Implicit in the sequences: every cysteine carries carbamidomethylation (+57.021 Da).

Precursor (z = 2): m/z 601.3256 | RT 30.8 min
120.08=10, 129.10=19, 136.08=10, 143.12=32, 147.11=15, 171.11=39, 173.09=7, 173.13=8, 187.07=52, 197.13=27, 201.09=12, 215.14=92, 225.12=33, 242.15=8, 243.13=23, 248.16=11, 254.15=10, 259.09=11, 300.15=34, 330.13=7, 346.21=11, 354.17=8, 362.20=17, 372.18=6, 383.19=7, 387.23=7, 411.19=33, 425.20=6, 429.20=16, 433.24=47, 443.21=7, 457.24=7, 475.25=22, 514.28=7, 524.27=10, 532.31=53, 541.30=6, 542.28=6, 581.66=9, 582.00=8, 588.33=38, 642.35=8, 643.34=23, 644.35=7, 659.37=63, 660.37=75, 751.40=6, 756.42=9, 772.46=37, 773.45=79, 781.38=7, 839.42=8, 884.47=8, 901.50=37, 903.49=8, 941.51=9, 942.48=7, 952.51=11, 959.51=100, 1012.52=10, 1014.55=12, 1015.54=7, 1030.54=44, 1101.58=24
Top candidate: ELGELQVANTK - 99%
PTMs: none | Elemental formula: C51H88N14O19 | Theoretical neutral mass: 1200.6350 Da | Error: +1.4 ppm | Share of listed intensity explained: 63% | Order taken from the database: E1-L2
Ions assigned: y1-H2O+ = 129.10, internal LG-CO = 143.12, y1+ = 147.11, internal LG = 171.11, internal GE = 187.07, a2+ = 215.14, b2-H2O+ = 225.12, internal LQ = 242.15, b2+ = 243.13, y2+ = 248.16, b3+ = 300.15, y3+ = 362.20, y7++ = 387.23, b4-H2O+ = 411.19, b4+ = 429.20, y4+ = 433.24, b5-H2O+ = 524.27, y5+ = 532.31, b5+ = 542.28, y6-H2O+ = 642.35, y6-NH3+ = 643.34, y6+ = 660.37, b7-H2O+ = 751.40, y7-NH3+ = 756.42, y7+ = 773.45, y8-H2O+ = 884.47, y9-H2O+ = 941.51, y9-NH3+ = 942.48, y9+ = 959.51

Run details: The digestion used trypsin. Spectra were recorded on LTQ Orbitrap Elite using HCD fragmentation.